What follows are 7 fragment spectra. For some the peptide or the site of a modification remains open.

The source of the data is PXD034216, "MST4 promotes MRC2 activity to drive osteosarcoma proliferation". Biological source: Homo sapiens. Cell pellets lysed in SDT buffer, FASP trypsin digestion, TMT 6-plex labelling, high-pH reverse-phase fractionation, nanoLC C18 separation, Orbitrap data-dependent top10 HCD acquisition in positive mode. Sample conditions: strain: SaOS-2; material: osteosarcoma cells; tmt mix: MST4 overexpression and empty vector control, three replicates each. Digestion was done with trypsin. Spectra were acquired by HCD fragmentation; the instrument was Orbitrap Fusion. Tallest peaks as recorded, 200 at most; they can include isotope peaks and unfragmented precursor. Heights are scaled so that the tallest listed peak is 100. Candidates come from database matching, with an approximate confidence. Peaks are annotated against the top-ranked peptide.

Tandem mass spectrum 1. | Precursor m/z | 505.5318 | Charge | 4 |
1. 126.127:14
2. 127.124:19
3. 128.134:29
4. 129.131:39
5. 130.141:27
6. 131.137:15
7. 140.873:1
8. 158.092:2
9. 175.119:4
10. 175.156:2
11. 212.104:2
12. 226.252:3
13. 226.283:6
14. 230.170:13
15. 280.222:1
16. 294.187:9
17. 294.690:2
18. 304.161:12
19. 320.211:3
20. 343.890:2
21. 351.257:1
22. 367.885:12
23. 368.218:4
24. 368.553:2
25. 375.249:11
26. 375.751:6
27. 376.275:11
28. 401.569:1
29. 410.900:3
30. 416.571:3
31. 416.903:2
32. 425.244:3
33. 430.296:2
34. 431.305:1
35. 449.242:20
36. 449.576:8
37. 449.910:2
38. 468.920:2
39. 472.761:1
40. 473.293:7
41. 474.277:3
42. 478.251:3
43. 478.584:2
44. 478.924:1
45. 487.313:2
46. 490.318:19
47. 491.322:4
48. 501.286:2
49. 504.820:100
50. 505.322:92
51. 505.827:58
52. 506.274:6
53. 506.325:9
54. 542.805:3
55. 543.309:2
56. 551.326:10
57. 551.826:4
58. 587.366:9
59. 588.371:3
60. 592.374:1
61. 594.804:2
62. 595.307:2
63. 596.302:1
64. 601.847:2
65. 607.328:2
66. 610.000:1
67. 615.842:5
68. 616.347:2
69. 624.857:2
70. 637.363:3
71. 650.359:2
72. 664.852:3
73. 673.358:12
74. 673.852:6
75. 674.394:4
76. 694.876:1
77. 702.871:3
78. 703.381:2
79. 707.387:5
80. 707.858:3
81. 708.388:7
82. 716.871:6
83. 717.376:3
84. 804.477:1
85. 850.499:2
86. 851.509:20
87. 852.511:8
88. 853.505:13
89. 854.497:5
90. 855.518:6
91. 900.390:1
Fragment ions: y(1) +K[TMT6plex] at 376.275, y(2) +N at 490.318, y(3) +P at 587.366, y(3)^2 at 294.187, y(4) +S at 674.394, b(5)^2 at 551.326, b(5)^3 at 367.885, b(6)^2 +E at 615.842, b(6)^3 at 410.900, b(7)^2 +D at 673.358, b(7)^3 at 449.242, b(8)^2 +S at 716.871, b(8)^3 at 478.251, y(2)-17 at 473.293, b(5)-17^2 at 542.805, b(6)-17^2 at 607.328, b(7)-17^2 at 664.852, b(8)-18^2 at 707.858, internal-PN at 212.104, intact tag at 230.170, reporter at 126.127, reporter at 127.124, reporter at 128.134, reporter at 129.131, reporter at 130.141, reporter at 131.137, y(3)^2 13C at 294.690, b(5)^3 13C at 368.218, b(5)^3 13C2 at 368.553, b(7)^3 13C at 449.576, b(7)^3 13C2 at 449.910, b(8)^3 13C at 478.584, y(2) 13C at 491.322, b(5)-17^2 13C at 543.309, b(5)^2 13C at 551.826, y(3) 13C at 588.371, b(6)^2 13C at 616.347, b(8)^2 13C at 717.376
Assignment: [TMT6plex]-K[TMT6plex]RNEDEDSPNK[TMT6plex]
Confidence: 85%

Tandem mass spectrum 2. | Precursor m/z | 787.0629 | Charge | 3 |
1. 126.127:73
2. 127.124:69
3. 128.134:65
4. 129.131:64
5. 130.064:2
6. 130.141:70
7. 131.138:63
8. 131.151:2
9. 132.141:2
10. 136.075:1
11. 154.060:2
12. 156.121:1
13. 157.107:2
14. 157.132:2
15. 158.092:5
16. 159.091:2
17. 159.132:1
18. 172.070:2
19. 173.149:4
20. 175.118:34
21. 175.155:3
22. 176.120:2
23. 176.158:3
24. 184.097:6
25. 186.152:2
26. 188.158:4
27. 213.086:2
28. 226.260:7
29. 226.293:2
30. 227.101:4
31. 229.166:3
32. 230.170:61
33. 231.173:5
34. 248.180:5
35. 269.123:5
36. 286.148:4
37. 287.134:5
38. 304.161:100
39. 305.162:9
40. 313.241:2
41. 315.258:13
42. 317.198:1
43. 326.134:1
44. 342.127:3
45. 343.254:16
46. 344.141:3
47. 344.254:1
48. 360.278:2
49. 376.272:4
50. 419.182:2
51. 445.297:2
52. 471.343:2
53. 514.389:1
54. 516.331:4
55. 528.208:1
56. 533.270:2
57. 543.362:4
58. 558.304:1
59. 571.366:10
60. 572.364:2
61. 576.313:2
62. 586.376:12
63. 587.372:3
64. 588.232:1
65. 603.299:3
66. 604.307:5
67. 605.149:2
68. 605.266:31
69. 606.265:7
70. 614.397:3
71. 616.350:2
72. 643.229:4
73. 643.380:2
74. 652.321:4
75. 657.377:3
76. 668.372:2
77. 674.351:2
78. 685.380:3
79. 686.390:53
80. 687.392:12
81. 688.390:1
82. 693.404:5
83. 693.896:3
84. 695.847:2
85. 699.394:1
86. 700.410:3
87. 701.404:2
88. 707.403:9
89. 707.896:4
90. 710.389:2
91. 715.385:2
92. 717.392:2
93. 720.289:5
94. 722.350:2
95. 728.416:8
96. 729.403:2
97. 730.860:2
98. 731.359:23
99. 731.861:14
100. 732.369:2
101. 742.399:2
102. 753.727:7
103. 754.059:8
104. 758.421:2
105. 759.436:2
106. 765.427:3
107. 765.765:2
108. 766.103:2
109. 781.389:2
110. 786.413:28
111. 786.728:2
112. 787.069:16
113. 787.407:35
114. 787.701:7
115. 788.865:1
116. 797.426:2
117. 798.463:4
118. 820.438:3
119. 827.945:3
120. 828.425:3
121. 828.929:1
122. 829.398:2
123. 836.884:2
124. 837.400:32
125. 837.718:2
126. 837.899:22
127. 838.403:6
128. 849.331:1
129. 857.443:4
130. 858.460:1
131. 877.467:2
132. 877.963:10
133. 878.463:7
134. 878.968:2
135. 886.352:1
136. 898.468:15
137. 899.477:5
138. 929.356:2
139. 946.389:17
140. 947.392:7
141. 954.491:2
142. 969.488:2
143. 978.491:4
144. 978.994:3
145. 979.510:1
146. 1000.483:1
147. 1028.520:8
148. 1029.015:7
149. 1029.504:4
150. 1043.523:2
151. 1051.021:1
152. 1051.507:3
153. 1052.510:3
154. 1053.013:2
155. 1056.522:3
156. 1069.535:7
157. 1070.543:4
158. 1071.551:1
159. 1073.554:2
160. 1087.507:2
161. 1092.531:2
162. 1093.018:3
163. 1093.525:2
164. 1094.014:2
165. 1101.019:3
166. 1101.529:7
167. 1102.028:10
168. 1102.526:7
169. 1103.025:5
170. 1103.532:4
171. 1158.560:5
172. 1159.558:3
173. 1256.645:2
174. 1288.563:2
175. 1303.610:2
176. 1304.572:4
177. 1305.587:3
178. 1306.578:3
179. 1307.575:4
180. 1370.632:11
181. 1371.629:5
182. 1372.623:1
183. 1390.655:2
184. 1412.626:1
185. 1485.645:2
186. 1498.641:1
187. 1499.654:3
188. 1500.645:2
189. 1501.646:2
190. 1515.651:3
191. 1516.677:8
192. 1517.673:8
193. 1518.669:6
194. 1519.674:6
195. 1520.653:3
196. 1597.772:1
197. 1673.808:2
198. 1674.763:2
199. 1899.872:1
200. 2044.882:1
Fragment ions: no assignments
Assignment: none found

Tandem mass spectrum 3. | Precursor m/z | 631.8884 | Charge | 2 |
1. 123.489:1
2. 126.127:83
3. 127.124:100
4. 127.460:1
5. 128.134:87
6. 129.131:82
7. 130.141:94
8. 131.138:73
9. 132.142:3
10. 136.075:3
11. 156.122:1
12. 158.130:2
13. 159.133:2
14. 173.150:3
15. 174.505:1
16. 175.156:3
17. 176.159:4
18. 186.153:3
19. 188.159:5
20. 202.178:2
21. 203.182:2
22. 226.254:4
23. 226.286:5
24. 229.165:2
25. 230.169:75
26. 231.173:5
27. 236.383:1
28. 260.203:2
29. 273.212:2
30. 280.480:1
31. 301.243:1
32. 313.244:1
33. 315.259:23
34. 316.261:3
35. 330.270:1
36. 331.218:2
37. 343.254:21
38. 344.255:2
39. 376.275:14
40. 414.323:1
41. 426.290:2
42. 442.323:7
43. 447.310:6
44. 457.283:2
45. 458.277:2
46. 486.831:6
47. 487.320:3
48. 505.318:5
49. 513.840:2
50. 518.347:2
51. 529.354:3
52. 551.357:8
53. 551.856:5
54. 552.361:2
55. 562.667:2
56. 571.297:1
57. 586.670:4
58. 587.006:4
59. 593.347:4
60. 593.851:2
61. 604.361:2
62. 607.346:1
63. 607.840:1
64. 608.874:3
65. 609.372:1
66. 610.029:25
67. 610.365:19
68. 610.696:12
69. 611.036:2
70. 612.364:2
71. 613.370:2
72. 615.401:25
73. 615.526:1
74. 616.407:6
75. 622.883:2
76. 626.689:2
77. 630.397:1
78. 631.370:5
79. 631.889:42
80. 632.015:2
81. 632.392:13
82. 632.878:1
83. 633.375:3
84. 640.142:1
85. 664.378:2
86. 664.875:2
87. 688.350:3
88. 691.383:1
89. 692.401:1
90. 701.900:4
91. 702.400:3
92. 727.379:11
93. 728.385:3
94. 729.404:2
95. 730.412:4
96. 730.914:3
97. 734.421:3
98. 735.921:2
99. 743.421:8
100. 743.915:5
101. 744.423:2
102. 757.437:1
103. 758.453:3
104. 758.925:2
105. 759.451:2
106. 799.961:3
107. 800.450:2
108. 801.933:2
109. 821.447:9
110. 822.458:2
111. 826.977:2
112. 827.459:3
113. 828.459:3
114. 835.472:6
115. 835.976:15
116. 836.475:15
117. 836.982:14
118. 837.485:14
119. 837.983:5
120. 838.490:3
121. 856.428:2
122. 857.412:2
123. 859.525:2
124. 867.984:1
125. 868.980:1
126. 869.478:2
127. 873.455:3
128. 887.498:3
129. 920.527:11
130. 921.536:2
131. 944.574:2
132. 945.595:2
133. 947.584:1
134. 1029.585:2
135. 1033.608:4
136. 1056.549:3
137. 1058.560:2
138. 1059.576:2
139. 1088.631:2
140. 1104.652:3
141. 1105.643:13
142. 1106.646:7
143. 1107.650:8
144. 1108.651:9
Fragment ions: y(1) +K[TMT6plex] at 376.275, y(2) +E at 505.318, y(4) +TQ at 734.421, y(5) +S at 821.447, y(6) +V at 920.527, b(1) +[TMT6plex]-I at 343.254, b(2) +V at 442.323, b(3) +S at 529.354, b(5) +TQ at 758.453, b(6) +E at 887.498, b(6)-18 at 869.478, a(1) at 315.259, a(2) at 414.323, p-18^2 at 622.883, p^2 at 631.889, intact tag at 230.169, reporter at 126.127, reporter at 127.124, reporter at 128.134, reporter at 129.131, reporter at 130.141, reporter at 131.138, reporter 13C at 132.142, intact tag 13C at 231.173, a(1) 13C at 316.261, b(1) 13C at 344.255, p^2 13C at 632.392, b(5) 13C at 759.451, y(5) 13C at 822.458, y(6) 13C at 921.536
Assignment: [TMT6plex]-IVSTQEK[TMT6plex]
Confidence: 40%

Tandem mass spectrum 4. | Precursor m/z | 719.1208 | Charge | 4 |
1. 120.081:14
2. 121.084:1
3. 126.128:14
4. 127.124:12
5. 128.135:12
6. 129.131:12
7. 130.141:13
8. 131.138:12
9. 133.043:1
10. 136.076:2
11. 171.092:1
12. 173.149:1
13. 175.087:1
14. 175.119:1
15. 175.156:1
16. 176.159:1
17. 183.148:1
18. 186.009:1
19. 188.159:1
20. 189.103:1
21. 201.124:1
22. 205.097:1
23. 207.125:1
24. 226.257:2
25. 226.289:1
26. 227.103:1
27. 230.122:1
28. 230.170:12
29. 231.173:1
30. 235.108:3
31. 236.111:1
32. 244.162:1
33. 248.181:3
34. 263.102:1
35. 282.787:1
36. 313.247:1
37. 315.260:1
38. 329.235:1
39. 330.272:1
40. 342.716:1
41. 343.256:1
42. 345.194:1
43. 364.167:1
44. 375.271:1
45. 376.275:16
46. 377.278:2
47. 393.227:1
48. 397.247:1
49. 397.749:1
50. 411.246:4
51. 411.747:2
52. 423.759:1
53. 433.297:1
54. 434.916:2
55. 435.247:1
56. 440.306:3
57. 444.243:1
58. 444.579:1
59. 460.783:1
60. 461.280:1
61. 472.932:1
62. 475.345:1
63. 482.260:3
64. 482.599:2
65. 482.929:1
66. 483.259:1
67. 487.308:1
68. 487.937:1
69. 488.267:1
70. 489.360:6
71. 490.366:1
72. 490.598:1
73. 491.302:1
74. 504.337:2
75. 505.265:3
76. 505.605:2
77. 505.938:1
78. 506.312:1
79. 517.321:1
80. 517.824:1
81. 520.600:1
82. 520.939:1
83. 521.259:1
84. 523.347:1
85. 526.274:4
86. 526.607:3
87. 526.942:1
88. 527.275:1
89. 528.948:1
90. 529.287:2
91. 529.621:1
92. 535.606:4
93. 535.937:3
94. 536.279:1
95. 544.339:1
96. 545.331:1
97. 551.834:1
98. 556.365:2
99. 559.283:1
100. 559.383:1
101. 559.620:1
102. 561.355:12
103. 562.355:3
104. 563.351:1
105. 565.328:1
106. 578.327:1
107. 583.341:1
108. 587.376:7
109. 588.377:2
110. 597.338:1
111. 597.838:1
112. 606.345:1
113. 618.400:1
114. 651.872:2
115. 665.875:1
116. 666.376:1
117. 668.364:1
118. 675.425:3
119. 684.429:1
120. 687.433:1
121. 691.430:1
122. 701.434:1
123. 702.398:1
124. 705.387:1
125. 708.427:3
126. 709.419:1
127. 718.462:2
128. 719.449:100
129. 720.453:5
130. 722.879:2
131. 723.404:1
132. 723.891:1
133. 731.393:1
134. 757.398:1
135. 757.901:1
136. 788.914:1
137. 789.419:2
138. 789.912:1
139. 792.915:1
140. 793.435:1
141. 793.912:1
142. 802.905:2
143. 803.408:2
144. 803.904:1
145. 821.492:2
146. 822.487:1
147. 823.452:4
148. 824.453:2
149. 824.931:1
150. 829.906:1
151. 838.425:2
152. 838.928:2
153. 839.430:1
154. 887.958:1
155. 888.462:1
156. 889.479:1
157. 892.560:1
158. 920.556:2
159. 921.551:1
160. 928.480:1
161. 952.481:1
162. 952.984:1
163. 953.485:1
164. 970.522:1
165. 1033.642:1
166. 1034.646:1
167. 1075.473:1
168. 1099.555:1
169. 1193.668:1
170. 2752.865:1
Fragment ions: no assignments
Assignment: not identified

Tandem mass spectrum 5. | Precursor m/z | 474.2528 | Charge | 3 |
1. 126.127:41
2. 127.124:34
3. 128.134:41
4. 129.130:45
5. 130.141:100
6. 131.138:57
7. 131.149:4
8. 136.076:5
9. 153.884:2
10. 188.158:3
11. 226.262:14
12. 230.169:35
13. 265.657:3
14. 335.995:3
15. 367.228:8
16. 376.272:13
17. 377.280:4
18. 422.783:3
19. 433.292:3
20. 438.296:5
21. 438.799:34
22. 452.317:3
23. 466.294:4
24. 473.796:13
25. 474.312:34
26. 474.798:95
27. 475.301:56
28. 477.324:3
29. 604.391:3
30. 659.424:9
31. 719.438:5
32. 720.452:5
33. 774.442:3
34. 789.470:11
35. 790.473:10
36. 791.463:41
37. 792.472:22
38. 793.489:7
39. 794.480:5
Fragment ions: no assignments
Assignment: no reliable match

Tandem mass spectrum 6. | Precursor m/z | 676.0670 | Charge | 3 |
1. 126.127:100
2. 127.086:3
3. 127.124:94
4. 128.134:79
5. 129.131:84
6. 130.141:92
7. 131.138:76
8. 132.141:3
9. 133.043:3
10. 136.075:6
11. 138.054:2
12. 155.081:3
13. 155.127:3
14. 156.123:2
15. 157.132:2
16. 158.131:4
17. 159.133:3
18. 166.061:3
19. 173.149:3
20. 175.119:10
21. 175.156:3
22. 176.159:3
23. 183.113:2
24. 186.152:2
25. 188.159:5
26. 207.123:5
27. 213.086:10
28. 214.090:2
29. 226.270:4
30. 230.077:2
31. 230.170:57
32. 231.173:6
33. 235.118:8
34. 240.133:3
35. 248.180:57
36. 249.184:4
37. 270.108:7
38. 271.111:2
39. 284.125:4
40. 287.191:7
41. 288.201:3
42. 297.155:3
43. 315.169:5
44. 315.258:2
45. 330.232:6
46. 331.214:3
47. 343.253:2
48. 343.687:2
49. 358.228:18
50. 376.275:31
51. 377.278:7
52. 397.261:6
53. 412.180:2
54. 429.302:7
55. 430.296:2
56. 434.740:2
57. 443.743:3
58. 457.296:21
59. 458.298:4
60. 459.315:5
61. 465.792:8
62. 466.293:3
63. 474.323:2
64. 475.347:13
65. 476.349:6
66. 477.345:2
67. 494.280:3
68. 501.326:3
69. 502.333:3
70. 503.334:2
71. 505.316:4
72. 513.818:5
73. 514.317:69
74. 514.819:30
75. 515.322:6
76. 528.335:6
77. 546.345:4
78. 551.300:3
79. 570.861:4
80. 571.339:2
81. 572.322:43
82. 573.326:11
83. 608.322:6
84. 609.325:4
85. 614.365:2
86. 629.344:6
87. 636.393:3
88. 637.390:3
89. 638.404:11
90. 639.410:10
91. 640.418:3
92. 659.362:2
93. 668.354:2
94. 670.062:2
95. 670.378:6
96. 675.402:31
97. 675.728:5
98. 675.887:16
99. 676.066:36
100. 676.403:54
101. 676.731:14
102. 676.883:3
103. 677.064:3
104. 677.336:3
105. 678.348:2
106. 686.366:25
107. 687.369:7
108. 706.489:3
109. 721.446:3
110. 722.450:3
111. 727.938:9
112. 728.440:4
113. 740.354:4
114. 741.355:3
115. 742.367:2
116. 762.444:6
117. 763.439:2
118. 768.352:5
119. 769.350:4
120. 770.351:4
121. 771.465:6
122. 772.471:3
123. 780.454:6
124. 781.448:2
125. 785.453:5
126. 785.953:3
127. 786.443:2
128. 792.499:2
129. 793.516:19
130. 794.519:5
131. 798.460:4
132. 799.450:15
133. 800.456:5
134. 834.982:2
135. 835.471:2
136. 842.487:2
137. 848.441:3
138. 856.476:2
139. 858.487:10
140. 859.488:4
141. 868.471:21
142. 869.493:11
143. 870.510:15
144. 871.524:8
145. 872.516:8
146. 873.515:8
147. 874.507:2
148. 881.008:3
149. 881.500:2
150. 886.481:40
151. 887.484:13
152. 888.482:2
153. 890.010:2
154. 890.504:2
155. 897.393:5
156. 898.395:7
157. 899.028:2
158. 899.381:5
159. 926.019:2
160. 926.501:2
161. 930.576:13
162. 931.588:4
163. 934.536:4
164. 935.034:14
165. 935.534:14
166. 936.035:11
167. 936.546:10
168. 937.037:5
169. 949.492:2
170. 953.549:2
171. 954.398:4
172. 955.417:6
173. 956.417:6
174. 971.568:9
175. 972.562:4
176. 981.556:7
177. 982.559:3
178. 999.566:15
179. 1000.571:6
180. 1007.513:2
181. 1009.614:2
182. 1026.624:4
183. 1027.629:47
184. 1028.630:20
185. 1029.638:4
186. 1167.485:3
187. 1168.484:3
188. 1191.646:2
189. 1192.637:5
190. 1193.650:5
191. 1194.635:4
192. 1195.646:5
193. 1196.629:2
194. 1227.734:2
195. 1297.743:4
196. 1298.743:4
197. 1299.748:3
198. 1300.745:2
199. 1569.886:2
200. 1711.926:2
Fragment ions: no assignments
Assignment: no confident match

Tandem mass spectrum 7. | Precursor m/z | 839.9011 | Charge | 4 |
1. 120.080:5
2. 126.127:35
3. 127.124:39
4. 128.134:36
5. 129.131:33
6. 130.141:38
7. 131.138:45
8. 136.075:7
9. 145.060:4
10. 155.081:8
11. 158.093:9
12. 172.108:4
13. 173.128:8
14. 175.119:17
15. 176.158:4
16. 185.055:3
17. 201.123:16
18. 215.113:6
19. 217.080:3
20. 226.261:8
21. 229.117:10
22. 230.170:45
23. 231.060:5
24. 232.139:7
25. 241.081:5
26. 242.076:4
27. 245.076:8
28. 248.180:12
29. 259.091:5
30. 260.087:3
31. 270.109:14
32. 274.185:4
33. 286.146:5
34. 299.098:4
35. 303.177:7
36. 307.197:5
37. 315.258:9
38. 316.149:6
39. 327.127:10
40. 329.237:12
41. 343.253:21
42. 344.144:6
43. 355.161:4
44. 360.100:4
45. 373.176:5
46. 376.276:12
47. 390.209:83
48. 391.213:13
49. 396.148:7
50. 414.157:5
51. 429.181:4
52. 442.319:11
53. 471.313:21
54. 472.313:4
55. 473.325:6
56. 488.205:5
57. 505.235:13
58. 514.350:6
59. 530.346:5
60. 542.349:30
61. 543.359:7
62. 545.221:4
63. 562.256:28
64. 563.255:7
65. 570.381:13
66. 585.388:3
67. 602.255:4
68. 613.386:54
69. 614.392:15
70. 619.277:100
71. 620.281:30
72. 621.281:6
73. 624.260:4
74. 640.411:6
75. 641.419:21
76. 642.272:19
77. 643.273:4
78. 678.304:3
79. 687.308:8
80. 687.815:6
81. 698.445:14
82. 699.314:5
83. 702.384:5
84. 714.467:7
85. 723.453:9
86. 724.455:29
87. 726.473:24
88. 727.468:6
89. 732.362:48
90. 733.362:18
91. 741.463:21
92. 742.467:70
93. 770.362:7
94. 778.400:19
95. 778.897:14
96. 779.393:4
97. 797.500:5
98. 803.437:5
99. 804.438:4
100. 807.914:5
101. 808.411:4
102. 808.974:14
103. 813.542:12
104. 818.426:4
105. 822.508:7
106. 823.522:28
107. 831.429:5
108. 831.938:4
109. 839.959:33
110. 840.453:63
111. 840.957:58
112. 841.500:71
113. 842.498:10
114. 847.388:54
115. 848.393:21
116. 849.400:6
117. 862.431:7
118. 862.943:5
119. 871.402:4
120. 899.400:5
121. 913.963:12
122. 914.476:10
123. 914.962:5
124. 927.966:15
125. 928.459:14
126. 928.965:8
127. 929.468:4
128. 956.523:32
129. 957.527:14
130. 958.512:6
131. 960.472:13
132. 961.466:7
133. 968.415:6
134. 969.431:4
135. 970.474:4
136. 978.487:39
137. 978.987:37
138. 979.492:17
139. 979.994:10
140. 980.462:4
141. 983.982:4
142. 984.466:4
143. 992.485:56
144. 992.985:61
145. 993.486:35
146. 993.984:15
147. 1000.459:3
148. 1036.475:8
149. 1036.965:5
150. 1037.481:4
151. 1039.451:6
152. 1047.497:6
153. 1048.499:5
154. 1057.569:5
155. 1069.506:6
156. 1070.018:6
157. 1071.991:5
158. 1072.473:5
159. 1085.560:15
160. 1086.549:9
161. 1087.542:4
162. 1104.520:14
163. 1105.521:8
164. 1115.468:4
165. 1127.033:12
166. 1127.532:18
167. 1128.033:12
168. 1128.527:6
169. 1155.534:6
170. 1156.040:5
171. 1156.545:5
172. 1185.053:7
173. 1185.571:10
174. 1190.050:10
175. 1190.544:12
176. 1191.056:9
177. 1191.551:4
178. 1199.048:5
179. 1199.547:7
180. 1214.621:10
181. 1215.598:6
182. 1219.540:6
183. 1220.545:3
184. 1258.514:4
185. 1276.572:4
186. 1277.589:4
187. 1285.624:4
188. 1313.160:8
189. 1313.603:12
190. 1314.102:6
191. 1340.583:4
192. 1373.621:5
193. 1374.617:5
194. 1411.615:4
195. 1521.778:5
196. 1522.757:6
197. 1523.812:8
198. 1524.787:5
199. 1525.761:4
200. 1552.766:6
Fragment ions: no assignments
Assignment: no peptide assigned